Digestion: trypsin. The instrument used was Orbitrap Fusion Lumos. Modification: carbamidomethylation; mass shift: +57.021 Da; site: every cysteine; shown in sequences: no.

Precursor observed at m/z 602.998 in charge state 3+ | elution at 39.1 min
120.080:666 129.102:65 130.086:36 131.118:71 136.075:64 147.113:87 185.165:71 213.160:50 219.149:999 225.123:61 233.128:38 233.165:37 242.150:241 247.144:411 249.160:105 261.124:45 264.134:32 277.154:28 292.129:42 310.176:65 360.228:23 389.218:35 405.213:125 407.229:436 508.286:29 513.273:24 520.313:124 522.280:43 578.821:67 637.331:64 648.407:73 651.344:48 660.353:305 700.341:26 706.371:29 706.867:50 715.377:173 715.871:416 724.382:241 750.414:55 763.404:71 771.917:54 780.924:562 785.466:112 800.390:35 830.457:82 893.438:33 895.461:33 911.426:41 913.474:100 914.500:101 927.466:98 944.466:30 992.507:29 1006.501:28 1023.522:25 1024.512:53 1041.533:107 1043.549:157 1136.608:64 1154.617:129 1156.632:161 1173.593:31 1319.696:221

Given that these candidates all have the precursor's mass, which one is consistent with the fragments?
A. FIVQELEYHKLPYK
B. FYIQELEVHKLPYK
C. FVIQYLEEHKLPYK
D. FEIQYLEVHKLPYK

FVIQYLEEHKLPYK (C).

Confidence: confident
Explained peaks: 147.113 [y1], 310.176 [y2], 407.229 [y3], 520.313 [y4], 648.407 [y5], 785.466 [y6], 914.500 [y7], 1043.549 [y8], 522.280 [y8++], 1156.632 [y9], 578.821 [y9++], 1319.696 [y10], 660.353 [y10++], 724.382 [y11++], 780.924 [y12++], 830.457 [y13++], 247.144 [b2], 360.228 [b3], 651.344 [b5], 129.102 [y1-H2O], 130.086 [y1-NH3], 389.218 [y3-H2O], 513.273 [y8-H2O++], 715.377 [y11-H2O++], 715.871 [y11-NH3++], 771.917 [y12-H2O++], 219.149 [a2], 185.165 [int(VI-CO)], 213.160 [int(VI)], 233.128 [int(PY-CO)], 242.150 [int(IQ)], 249.160 [int(YL-CO)], 261.124 [int(PY)], 264.134 [int(QY-CO)], 277.154 [int(YL)], 292.129 [int(QY)], 405.213 [int(IQY)], 508.286 [int(EHKL)], 120.080 [imm(F)], 136.075 [imm(Y)]